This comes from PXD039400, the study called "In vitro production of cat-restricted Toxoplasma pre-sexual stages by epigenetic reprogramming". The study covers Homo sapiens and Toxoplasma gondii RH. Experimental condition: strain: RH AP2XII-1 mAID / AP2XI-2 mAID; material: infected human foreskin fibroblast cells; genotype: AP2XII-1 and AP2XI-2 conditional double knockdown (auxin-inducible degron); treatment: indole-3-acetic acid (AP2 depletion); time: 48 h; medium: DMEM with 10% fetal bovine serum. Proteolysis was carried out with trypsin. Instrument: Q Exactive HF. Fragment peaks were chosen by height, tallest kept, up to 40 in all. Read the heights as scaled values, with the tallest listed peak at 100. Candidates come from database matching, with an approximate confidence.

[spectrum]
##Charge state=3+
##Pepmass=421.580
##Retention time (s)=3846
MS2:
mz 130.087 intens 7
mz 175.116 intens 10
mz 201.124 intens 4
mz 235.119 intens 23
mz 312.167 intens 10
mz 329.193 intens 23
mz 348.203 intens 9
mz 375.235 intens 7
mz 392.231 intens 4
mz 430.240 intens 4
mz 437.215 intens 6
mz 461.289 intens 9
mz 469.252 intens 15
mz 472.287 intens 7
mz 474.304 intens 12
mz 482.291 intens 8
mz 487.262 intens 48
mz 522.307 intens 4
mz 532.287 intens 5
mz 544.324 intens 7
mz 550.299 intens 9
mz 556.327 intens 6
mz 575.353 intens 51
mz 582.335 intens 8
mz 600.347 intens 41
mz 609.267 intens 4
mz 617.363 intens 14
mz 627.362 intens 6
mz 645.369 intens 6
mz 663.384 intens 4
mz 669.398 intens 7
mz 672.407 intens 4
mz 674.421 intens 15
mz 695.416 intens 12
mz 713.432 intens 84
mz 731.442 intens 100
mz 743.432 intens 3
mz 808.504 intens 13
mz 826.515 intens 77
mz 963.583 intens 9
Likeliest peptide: TTPHILIGTPGR [0.99]
Mods: none
Formula: C56H95N17O16
Monoisotopic mass: 1261.7143 Da
Bond coverage: 7 of 11
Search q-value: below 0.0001
Protein: RNA helicase (BN1205_037430, B9Q0C6)
Protein positions: 172-183
Species: Toxoplasma gondii
Measured neutral mass: 1261.718 Da
Fragment ions: 235.119 (int. PH) | 312.167 (y3-NH3) | 329.193 (y3) | 348.203 (int. PHI) | 430.240 (y4) | 437.215 (b4) | 461.289 (int. PHIL) | 469.252 (y5-H2O) | 482.291 (y9²⁺) | 487.262 (y5) | 522.307 (y10-NH3²⁺) | 532.287 (b5-H2O) | 550.299 (b5) | 582.335 (y6-H2O) | 600.347 (y6) | 645.369 (b6-H2O) | 663.384 (b6) | 695.416 (y7-H2O) | 713.432 (y7) | 808.504 (y8-H2O) | 826.515 (y8) | 963.583 (y9)